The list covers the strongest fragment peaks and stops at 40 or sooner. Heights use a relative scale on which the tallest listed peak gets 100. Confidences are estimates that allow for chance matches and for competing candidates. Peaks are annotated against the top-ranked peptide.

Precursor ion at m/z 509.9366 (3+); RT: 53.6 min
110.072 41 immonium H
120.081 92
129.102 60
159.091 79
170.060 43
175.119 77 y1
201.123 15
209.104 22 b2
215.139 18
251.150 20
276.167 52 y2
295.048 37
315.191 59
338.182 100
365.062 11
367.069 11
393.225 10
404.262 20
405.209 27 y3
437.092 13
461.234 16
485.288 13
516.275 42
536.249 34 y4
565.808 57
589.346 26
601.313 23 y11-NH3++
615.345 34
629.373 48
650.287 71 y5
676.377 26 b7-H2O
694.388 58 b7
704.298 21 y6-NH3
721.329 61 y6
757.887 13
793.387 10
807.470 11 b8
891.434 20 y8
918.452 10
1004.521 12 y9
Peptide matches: {"AHTTLLGLANMETR": 0.99}
Molecular formula: C64H110N20O21S; Theoretical neutral mass: 1526.7875 Da; Precursor mass error: +0.3 ppm; Backbone bonds with an ion: 10 of 13; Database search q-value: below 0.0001; Protein: Nuclear pore complex protein Nup133 (Nup133, Q8R0G9); Species: Mus musculus; Precursor neutral mass: 1526.788 Da

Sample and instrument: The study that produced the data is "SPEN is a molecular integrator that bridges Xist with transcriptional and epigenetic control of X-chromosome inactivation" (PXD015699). organism=Mus musculus. Conditions of this sample: material: nuclear extract; extract: GFP-trap immunoprecipitate. Protease: trypsin. MS2 spectra: HCD, acquired on Q Exactive HF-X.